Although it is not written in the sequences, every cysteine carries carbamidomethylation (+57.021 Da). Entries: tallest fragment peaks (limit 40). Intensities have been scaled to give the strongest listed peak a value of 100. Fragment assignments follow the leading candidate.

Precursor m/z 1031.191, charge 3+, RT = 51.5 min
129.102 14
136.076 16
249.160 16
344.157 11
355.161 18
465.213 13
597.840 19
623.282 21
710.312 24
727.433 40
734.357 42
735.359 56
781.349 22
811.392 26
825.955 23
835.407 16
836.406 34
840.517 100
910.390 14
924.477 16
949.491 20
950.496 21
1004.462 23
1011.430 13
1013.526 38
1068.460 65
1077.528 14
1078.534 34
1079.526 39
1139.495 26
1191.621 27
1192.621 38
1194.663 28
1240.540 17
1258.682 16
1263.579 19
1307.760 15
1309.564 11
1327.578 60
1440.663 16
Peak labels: y1-H2O (129.102), int PAAD (355.161), y4 (465.213), b12++ (597.840), y6 (623.282), y7 (710.312), b7 (727.433), y8 (781.349), b8 (840.517), y9 (910.390), y11-CH4SO (1004.462), y10 (1011.430), y11 (1068.460), y12 (1139.495), b24++ (1191.621), b12 (1194.663), y13 (1240.540), y14-CH4SO (1263.579), b13 (1307.760), y14-H2O (1309.564), y14 (1327.578), y15 (1440.663)
Potential peptides:
  VSLAEKVIPAADLSEQISTAGTEASGTGNM[+15.9949]K (0.60)
  VSLAEKVIPAADLSQQISTAGTEASGTGNM[+15.9949]K picked at isotope +1 (0.35)
The evidence is split between these peptides.

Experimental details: Species: Homo sapiens. Recorded for this sample: material: right atrium biopsy; clinical group: mitral valve regurgitation; fraction: 1. The digest was prepared with trypsin. For these measurements the instrument was Q Exactive and fragmentation was done by HCD.